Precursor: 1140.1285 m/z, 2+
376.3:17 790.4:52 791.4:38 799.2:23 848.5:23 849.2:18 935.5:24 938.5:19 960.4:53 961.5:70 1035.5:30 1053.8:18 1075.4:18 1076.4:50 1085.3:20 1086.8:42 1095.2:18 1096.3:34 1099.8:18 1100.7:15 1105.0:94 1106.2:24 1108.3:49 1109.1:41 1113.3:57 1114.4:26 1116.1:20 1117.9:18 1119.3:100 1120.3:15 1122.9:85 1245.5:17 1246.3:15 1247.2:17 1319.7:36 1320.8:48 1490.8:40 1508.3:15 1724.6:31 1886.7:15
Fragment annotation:
376.3: y1
790.4: y5
935.5: b6
960.4: y7
1075.4: y8
1245.5: y10
1246.3: y10 iso1
1319.7: b10
Proposed sequence: (+229.16)-INSYVEVAVDGLPSETK(+229.16) [90%]
Mass error: -1.7 ppm
Matched intensity: 17%
Source protein: NEDD4-like E3 ubiquitin-protein ligase WWP2 (Wwp2, Q9DBH0)
Residues whose order the peaks leave open: I1-E6, A8-V9, G11-L12, P13-T16

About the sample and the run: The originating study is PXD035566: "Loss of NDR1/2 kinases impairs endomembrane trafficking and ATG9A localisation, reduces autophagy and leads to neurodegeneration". Origin (species): Mus musculus. Conditions of this sample: strain: C57BL/6J background; material: hippocampus; time: postnatal day 20; extract: total proteome (phospho-enrichment flow-through), high-pH reversed-phase fraction; tmt mix: 5 control and 5 Ndr1/2 double knockout hippocampi; fraction: high-pH fraction 4. The digest was prepared with trypsin. MS/MS on Orbitrap Eclipse, fragmentation by CID. MS2 resolution: low (0.5 m/z tolerance).